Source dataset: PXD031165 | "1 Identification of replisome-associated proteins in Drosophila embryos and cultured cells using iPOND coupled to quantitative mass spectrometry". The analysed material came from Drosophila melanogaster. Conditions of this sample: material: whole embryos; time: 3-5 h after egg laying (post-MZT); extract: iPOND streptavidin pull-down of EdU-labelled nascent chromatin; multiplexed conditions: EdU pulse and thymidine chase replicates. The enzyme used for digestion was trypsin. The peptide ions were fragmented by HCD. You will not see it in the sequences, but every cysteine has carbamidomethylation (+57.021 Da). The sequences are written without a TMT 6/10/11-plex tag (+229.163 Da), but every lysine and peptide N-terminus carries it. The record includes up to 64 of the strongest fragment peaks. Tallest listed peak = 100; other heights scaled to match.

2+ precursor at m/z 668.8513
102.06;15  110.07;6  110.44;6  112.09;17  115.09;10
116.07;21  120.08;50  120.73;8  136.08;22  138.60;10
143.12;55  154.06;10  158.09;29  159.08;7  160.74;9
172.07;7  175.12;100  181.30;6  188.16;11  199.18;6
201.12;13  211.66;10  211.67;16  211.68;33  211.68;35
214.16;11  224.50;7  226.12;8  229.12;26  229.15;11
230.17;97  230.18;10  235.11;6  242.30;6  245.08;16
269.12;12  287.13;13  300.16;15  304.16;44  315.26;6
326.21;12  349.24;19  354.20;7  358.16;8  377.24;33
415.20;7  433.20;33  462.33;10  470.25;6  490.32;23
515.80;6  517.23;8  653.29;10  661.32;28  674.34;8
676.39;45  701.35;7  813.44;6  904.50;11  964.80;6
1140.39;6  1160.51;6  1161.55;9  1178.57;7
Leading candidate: FLADLDEER (confidence 0.99)
Formula: C56[13C]4H94N13[15N]O20
Calculated monoisotopic mass: 1335.6873 Da
Share of listed intensity explained: 53%
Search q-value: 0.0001
Order not fixed by the main ion series: A3-D4, L5-D6
Annotated peaks: 175.12 is y1, 304.16 is y2, 433.20 is y3, 661.32 is y5, 377.24 is b1, 490.32 is b2, 676.39 is b4, 904.50 is b6, 158.09 is y1-NH3, 287.13 is y2-NH3, 415.20 is y3-H2O, 349.24 is a1, 462.33 is a2, 300.16 is int LAD, 358.16 is int LDE, 102.06 is E immonium, 112.09 is R-NH3 immonium, 120.08 is F immonium, 230.17 is intact tag